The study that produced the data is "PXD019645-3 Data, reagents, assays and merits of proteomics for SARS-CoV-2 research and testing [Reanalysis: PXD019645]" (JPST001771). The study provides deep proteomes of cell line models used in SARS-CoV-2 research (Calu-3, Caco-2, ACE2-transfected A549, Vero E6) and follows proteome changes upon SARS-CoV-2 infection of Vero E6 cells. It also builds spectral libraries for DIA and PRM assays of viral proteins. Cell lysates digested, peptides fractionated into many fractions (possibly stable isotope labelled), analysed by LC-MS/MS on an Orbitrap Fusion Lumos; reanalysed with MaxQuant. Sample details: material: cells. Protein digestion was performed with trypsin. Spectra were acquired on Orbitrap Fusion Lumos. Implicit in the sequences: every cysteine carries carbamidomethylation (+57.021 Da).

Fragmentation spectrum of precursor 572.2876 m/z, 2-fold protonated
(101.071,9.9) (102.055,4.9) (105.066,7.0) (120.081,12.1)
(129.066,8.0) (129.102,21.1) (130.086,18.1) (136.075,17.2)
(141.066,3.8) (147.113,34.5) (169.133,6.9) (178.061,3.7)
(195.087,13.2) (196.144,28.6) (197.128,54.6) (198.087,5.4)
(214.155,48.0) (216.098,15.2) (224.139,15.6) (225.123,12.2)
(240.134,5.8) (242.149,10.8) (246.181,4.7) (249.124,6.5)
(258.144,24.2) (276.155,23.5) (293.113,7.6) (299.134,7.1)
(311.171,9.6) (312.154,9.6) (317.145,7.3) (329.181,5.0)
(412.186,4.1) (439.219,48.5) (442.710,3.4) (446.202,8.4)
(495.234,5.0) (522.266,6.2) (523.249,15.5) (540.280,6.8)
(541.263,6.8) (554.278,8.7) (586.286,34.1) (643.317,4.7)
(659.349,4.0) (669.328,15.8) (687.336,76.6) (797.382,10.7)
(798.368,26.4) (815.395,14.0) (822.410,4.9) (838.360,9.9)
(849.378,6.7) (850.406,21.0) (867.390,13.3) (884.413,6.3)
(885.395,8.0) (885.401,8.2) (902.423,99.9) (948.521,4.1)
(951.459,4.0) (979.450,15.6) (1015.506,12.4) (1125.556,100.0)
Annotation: {"y1 +K": 147.113, "y2 +E": 276.155, "y3 +Y": 439.219, "y4 +F": 586.286, "y5 +T": 687.336, "y6 +Q": 815.395, "y7 +S": 902.423, "y8 +L": 1015.506, "b2 +QL": 242.149, "b3 +S": 329.181, "y1-H2O": 129.102, "y1-NH3": 130.086, "y2-H2O": 258.144, "y5-H2O": 669.328, "y6-H2O": 797.382, "y6-NH3": 798.368, "y7-H2O": 884.413, "y7-NH3": 885.401, "y7-H2O++": 442.710, "b2-H2O": 224.139, "b2-NH3": 225.123, "b3-H2O": 311.171, "b3-NH3": 312.154, "b5-H2O": 540.280, "b5-NH3": 541.263, "b7-H2O": 850.406, "b8-H2O": 979.450, "a1": 101.071, "a2": 214.155, "SQ-H2O internal": 198.087, "SQ internal": 216.098, "TF internal": 249.124, "YE internal": 293.113, "SQT-H2O internal": 299.134, "SQT internal": 317.145, "TFY internal": 412.186, "imm E": 102.055, "imm F": 120.081, "imm Y": 136.075}
Peptide: QLSQTFYEK
Conf.: high
Mods: none | Calculated monoisotopic mass: 1142.5608 Da | Share of listed intensity explained: 68% | Backbone bonds with an ion: 8 of 8 | Precursor neutral mass: 1142.561 Da | Stretches of unproven order: none